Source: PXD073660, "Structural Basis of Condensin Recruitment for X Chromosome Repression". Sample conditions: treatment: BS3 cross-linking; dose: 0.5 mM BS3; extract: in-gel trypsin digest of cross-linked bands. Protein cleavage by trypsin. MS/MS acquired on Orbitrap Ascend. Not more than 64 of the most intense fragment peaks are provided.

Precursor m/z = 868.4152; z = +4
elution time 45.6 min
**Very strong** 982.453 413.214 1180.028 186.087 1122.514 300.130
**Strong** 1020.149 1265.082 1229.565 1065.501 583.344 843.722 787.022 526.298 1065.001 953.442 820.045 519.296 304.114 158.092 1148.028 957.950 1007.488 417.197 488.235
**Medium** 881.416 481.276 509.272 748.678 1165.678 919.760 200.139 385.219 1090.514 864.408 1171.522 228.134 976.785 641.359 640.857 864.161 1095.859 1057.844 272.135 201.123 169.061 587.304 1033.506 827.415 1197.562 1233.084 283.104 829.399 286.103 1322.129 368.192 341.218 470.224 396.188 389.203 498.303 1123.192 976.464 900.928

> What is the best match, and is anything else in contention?
NANLISTDIAVDN[+0.9840]DVNM[+15.9949]EEDDKPGPSRPATVR (prob. 98%)

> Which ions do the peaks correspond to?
{"a2+": 158.092, "b2-NH3+": 169.061, "b2+": 186.087, "internal NL-CO": 200.139, "internal IS": 201.123, "internal NL": 228.134, "a3+": 272.135, "b3-NH3+": 283.104, "internal STD-H2O": 286.103, "b3+": 300.130, "internal STD": 304.114, "internal NLI": 341.218, "y7-NH3++": 385.219, "b4-NH3+": 396.188, "b4+": 413.214, "internal ISTD": 417.197, "a5+": 498.303, "b5-NH3+": 509.272, "y10++": 519.296, "b5+": 526.298, "y11++": 583.344, "y12++": 640.857, "y12++ 13C": 641.359, "y20+++": 748.678, "y21+++": 787.022, "y22+++": 820.045, "y15++": 827.415, "b8+": 829.399, "y23+++": 843.722, "p-NH3++++": 864.161, "p-NH3++++ 13C": 864.408, "y24+++": 881.416, "y16++": 900.928, "y25+++": 919.760, "y26+++": 953.442, "y17++": 957.950, "b27+++": 976.785, "y27+++": 982.453, "y18++": 1007.488, "y28+++": 1020.149, "y29+++": 1057.844, "y19++": 1065.001, "y19++ 13C": 1065.501, "y20-CH4SO++": 1090.514, "y30+++": 1095.859, "y20++": 1122.514, "y21-CH4SO++": 1148.028, "y11+": 1165.678, "y21-NH3++": 1171.522, "y21++": 1180.028, "y22-CH4SO++": 1197.562, "y22++": 1229.565, "y23-CH4SO++": 1233.084, "y23++": 1265.082}